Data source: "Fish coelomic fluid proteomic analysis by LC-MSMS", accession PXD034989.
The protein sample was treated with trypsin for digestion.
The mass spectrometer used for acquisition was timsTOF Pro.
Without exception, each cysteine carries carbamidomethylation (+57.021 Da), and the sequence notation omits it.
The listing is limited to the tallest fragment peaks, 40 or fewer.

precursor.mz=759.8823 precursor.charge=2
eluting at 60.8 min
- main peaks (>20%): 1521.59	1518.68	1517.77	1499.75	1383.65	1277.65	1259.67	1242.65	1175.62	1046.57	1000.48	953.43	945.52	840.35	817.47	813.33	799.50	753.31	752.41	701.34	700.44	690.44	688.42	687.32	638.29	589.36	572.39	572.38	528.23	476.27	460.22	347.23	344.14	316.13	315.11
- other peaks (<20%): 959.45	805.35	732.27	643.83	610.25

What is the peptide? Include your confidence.
  VDEETQEVLESLK | 0.99

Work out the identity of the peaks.
347.23 [y3 +SLK] | 476.27 [y4 +E] | 589.36 [y5 +L] | 688.42 [y6 +V] | 817.47 [y7 +E] | 945.52 [y8 +Q] | 1046.57 [y9 +T] | 1175.62 [y10 +E] | 344.14 [b3 +VDE] | 643.83 [y11-H2O++] | 701.34 [y12-H2O++] | 813.33 [b7-H2O]

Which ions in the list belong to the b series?
b3.

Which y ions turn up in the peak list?
y3, y4, y5, y6, y7, y8, y9 and y10.

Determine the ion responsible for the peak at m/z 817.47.
The ion y7 gives the peak at m/z 817.47; it corresponds to the last 7 residues (EVLESLK), charge 1+.

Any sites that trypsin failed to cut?
The peptide contains none.